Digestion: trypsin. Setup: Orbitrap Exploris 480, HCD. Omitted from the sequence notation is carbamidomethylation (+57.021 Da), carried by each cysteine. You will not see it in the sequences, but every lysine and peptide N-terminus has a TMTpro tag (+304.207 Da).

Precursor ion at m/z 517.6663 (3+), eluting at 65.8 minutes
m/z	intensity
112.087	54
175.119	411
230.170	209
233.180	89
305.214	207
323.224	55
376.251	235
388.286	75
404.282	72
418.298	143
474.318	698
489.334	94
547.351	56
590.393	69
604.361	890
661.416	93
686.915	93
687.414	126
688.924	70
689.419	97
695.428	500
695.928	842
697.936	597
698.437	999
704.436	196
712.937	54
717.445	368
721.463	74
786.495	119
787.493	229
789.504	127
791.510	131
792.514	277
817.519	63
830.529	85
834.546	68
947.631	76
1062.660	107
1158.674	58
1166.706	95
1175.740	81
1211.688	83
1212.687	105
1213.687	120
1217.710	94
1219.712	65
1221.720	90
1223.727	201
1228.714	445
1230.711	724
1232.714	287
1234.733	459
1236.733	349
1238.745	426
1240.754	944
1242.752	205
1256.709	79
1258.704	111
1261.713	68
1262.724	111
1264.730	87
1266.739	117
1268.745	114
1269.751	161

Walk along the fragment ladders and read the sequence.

Taking the precursor at m/z 517.6663 with its charge of 3+, we get a neutral mass of 1549.977 Da.

y-ion series, C-terminus onward, starting at 19.018 (water plus a proton):
y1 175.119: +156.101 = R
y3 721.463: +546.344 = a gap (could be K(+304.21) + N, in either order)
y4 834.546: +113.083 = L/I
y5 947.631: +113.085 = L/I
y6 1062.660: +115.029 = D
y7 1175.740: +113.080 = L/I
Going from the last y ion to the whole peptide (MH+): 375.24 = A with the terminal +304.21

The b-ion series, read from the N-terminus, with a start of 1.007 (one proton):
b1 376.251: +375.244 = A with the terminal +304.21
b2 489.334: +113.083 = L/I
b3 604.361: +115.027 = D
b4 717.445: +113.084 = L/I
b5 830.529: +113.084 = L/I
Gap between the last b ion and the whole peptide (MH+, less water): 702.44 = an unresolved gap

So far the sequence reads ALDLL[gap 546.344]R, with masses in place of the unread parts. Any L could be I.

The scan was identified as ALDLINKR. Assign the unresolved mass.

546.344 Da is NK[TMTpro], whose residues add up to 546.345.
The peptide's calculated mass is 1549.980 Da.

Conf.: near certain, 99%
Annotation:
R-NH3 immonium 112.087
y1 175.119
whole tag 305.214
b1 376.251
y5^2 474.318
b2 489.334
y2-NH3 590.393
b3 604.361
y3-NH3 704.436
b4 717.445
y3 721.463
y4-NH3 817.519
b5 830.529
y4 834.546
y5 947.631
y6 1062.660
y7 1175.740